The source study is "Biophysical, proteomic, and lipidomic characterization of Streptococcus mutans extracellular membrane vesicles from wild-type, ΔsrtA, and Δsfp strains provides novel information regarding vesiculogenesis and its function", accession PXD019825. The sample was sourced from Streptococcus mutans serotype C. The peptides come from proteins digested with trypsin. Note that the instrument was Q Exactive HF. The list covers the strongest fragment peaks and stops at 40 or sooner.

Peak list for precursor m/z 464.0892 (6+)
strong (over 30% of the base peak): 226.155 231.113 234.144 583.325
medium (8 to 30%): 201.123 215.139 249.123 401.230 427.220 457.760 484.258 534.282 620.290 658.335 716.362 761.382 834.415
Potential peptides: {"EFPKVIEIKIEGTEVTLHRPNDSK": "weak, 60%", "another sequence or form": "weak, 40%"}
Precursor neutral mass: 2778.492 Da
Annotation: 201.123 [int. VT], 215.139 [int. TL], 226.155 [int. PK], 234.144 [y2], 249.123 [a2], 427.220 [y7(2+)], 484.258 [b4-H2O], 534.282 [y9(2+)], 583.325 [b5-H2O], 716.362 [y6]